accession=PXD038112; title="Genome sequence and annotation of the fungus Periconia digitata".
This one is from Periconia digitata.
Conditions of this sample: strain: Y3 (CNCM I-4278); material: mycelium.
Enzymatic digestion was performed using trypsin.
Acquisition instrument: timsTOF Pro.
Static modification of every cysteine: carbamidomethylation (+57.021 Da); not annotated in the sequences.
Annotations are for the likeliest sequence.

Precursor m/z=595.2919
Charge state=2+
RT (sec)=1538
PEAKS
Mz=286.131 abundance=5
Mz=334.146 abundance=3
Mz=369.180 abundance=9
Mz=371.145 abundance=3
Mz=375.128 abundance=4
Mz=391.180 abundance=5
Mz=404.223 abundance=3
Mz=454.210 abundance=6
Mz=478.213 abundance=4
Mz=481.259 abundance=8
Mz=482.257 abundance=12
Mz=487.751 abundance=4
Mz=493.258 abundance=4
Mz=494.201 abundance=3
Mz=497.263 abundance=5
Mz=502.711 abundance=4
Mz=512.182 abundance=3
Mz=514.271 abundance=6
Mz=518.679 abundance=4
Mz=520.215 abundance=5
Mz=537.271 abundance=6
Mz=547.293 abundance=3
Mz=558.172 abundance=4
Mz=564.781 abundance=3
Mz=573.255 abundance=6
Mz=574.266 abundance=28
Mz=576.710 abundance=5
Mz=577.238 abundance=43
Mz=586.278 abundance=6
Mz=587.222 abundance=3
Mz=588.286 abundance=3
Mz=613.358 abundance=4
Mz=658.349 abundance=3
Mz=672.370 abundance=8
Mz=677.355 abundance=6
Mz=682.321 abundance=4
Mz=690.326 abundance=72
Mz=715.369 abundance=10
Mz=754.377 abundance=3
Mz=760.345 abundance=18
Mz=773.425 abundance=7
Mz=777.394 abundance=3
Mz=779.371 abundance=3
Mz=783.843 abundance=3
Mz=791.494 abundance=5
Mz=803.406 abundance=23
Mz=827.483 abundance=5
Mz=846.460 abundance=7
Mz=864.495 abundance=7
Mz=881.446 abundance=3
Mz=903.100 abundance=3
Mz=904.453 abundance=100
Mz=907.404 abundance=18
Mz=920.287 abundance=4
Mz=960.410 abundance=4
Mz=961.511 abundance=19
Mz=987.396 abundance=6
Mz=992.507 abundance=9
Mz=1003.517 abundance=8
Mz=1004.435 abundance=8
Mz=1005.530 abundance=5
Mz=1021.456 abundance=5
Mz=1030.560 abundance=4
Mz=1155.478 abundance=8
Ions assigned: b4-H2O 369.180, y3 391.180, b5-H2O 482.257, y9-H2O++ 493.258, y4 520.215, y5 577.238, precursor-H2O++ 586.278, b6 613.358, y6 690.326, y7 803.406, y8 904.453, y9 1003.517
Peptide call: DAVTILGEDEK
Reliability: 99%
Calculated monoisotopic mass: 1188.5874 Da; Error: -15.2 ppm; Cleavages seen: 7 of 10; Protein: Cardiolipin synthetase (PDIGIT_LOCUS6388, A0A9W4XLX1); Location: 326-336; Species: Periconia digitata; Precursor neutral mass: 1188.569 Da; Order not shown by the fragments: D1-A2, D9-K11